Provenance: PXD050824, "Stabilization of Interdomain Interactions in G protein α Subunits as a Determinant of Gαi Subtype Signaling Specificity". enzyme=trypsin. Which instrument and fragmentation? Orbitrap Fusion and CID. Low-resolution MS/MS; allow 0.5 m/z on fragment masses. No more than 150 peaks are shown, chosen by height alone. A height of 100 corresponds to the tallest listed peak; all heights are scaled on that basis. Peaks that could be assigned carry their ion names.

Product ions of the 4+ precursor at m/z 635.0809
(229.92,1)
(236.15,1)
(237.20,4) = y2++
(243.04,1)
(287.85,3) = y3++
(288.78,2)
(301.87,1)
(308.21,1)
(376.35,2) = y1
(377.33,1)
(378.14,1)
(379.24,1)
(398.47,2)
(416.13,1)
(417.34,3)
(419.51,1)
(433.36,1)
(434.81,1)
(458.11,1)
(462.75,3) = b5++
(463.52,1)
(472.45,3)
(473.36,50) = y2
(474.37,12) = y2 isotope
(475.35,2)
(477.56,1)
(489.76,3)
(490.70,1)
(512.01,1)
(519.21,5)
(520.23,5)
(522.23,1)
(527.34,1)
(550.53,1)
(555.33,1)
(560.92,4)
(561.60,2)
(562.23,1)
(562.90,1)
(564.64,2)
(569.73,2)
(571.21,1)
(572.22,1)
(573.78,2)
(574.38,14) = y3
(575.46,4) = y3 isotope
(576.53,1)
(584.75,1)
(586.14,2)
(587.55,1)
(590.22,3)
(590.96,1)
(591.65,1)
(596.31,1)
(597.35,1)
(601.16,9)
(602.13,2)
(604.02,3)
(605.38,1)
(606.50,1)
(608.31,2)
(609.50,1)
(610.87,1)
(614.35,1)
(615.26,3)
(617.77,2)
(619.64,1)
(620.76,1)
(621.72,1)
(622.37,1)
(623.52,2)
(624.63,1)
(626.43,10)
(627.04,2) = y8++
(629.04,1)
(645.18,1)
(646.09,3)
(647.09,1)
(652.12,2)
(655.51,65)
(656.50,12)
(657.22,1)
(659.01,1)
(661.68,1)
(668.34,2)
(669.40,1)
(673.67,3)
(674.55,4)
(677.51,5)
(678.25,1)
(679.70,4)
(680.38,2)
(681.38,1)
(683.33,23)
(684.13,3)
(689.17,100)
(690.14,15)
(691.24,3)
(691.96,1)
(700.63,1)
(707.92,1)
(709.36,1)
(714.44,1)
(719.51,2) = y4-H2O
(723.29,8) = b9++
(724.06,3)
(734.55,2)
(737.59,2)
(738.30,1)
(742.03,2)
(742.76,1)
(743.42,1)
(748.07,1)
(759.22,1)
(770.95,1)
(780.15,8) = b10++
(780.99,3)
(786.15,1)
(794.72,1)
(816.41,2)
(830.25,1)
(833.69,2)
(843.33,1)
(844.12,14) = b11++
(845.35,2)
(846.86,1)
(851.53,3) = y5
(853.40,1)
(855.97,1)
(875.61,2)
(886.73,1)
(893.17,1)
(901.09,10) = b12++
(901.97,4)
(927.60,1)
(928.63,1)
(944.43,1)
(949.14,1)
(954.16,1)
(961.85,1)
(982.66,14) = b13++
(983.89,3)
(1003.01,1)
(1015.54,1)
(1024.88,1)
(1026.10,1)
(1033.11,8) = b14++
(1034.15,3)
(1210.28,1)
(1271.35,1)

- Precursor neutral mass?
  M = (m/z − 1.00728) × 4 = 2536.294 Da.

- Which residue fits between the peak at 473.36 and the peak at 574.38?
  Measured gap 101.02 versus residue mass 101.05: a match to threonine (T).

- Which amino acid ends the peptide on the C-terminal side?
  It is lysine (K).

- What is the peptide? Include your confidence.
  [TMT6plex]-WQHNEITFC[Carbamidomethyl]IQNYTPK[TMT6plex]
Match confidence: 0.99
Also possible: nothing close

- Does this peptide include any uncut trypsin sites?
  Count: 0.

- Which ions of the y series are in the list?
  y1, y2, y3, y5 and y8.

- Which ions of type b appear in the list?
  b5, b9, b10, b11, b12, b13 and b14.